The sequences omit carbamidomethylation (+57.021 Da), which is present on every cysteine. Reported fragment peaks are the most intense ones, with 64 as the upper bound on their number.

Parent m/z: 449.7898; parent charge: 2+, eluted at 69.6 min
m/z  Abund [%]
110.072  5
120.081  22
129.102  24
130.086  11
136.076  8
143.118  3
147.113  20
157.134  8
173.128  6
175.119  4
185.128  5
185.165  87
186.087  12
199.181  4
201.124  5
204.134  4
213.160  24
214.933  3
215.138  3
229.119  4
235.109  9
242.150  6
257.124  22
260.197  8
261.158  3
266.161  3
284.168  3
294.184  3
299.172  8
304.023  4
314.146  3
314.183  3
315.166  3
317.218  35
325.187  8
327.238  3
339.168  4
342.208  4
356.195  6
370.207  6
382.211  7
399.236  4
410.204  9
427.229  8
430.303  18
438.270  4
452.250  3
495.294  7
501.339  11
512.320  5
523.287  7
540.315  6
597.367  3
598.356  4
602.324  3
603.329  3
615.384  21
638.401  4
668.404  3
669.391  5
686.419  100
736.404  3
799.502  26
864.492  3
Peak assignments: 147.113 y1, 260.197 y2, 317.218 y3, 430.303 y4, 501.339 y5, 615.384 y6, 686.419 y7, 799.502 y8, 213.160 b2, 129.102 y1-H2O, 130.086 y1-NH3, 598.356 y6-NH3, 669.391 y7-NH3, 452.250 b5-NH3, 185.165 a2, 157.134 int. LA-CO, 185.128 int. LA, 186.087 int. AN, 242.150 int. ALG, 257.124 int. ANA, 299.172 int. LAN, 356.195 int. NALG, 370.207 int. LANA
Best hit: VLANALGLK (prob. 99%)
Modifications: none
Molecular formula: C41H75N11O11
Theoretical neutral mass: 897.5648 Da
Precursor error: +0.3 ppm
Matched intensity: 71%
Backbone bonds with an ion: 8 of 8
Protein match: Transcription-repair-coupling factor (mfd, A0AAI8MJG0)
Protein positions: 948-956
Measured neutral mass: 897.565 Da
Order taken from the database: none

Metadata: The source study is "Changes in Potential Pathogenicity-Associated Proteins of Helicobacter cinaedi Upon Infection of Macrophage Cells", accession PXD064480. This one is from Helicobacter cinaedi CCUG 18818 = ATCC BAA-847. Proteome of Helicobacter cinaedi strain BAA-847 was profiled under standard culture conditions and after 24 h infection of M1-type macrophages derived from donor blood, to find proteins linked to pathogenicity and foam cell formation. Conditions of this sample: strain: ATCC BAA-847. Proteins were subjected to digestion with trypsin. Analysis was carried out on Q Exactive HF.